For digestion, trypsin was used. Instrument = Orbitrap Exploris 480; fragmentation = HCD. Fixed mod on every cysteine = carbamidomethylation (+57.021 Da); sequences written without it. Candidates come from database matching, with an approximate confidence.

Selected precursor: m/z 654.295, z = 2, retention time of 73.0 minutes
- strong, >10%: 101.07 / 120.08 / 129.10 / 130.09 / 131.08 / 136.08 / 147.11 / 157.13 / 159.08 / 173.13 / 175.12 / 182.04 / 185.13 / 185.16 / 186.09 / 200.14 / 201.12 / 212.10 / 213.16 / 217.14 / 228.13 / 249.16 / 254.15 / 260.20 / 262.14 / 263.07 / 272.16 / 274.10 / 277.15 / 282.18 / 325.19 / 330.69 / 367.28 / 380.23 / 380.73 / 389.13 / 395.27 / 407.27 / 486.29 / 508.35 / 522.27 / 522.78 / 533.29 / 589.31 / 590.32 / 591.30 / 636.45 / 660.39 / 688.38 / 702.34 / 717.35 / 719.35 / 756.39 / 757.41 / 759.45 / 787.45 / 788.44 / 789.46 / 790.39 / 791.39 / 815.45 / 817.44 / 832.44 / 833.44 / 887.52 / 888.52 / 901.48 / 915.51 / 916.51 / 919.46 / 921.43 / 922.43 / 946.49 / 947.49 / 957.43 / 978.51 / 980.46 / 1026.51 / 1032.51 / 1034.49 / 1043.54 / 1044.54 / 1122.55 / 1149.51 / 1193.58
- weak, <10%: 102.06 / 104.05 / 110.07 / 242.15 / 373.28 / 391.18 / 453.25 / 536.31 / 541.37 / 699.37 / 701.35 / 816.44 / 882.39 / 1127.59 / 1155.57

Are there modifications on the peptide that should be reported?
None.

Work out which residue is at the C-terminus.
K, lysine.

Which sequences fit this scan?
SADDYGYEFLK, 0.99

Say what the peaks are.
mz,ion
102.06,imm(E)
120.08,imm(F)
129.10,y_1-H2O
130.09,y_1-NH3
131.08,a_2
136.08,imm(Y)
147.11,y_1
159.08,b_2
260.20,y_2
274.10,b_3
389.13,b_4
407.27,y_3
536.31,y_4
699.37,y_5
756.39,y_6
919.46,y_7
1034.49,y_8
1149.51,y_9
Likely also present: IDRFGVVQPNIQSLEDK (3+, m/z 653.35): y_2 262.14, y_3 391.18, b_5 589.31, y_5 591.30, b_6 688.38, y_6 719.35, b_7 787.45, y_7 832.44, b_8 915.51, y_8 946.49, y_9 1043.54